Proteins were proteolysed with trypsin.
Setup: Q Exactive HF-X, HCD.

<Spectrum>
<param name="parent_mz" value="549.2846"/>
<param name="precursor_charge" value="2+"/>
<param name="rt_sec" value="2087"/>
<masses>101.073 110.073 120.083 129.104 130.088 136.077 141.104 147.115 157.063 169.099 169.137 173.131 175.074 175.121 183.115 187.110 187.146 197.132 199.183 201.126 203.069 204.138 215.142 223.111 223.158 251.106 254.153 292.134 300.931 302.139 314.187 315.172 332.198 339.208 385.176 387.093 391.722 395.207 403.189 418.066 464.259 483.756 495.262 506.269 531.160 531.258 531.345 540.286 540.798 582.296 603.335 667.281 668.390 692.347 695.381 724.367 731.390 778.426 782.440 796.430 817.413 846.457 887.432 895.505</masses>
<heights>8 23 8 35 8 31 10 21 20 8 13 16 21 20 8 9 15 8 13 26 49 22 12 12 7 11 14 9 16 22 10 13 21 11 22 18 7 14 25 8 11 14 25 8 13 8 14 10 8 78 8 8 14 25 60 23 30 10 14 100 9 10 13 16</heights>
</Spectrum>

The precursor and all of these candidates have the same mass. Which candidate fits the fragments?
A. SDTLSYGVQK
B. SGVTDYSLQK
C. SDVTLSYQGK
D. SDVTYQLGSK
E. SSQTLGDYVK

C, namely SDVTLSYQGK. b and y ions that find a matching peak: 4 for A, 1 for B, 11 for C, 7 for D and 2 for E.

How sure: confident
Peak assignments: y7 at 796.430, y5 at 582.296, y6 at 695.381, b2 at 203.069, y1-H2O at 129.104, immonium Y at 136.077, int VT at 201.126, y4 at 495.262, b4 at 403.189, b4-H2O at 385.176, b3 at 302.139, y2 at 204.138, a2 at 175.074, y3 at 332.198, y1 at 147.115, y8 at 895.505, int VT-CO at 173.131, int TL-CO at 187.146, y3-NH3 at 315.172, int TL at 215.142, int SY-CO at 223.111, int SY at 251.106, y3-H2O at 314.187, y7-H2O at 778.426, y2-NH3 at 187.110, int YQ at 292.134, y1-NH3 at 130.088, immonium Q at 101.073, int TL-H2O at 197.132, int VT-H2O at 183.115